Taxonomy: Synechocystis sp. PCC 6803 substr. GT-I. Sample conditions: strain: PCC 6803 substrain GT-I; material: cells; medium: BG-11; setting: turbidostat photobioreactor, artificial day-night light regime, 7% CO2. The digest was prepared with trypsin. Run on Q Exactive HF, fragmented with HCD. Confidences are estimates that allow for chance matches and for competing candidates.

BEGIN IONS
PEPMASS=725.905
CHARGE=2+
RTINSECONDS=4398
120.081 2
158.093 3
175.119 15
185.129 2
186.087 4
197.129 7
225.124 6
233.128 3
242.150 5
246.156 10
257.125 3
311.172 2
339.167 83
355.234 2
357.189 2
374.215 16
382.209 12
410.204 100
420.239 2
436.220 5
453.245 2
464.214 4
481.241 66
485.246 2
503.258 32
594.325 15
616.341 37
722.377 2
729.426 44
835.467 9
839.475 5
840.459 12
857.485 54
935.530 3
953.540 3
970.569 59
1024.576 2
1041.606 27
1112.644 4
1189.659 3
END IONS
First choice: [Gln->pyro-Glu]-QINAALQLLEQAR 99%
Mods: cyclisation to pyroglutamate on the N-terminus; Elemental formula: C63H107N19O20; Theoretical neutral mass: 1449.7940 Da; Explained intensity: 98%; Bond coverage: 11 of 12; Source protein: Acetolactate synthase (ilvG, P73913); Residues: 215-227; Protein's organism: Synechocystis sp.; Neutral mass: 1449.795 Da; Order not fixed by the main ion series: Q1-I2
Marked peaks:
175.119,y1
246.156,y2
374.215,y3
503.258,y4
616.341,y5
729.426,y6
857.485,y7
970.569,y8
1041.606,y9
1112.644,y10
225.124,b2
339.167,b3
410.204,b4
481.241,b5
594.325,b6
722.377,b7
835.467,b8
158.093,y1-NH3
357.189,y3-NH3
485.246,y4-H2O
839.475,y7-H2O
840.459,y7-NH3
420.239,y7-H2O++
953.540,y8-NH3
1024.576,y9-NH3
464.214,b5-NH3
197.129,a2
311.172,a3
382.209,a4
453.245,a5
185.129,int. AL
186.087,int. NA
242.150,int. LQ
257.125,int. NAA
355.234,int. LQL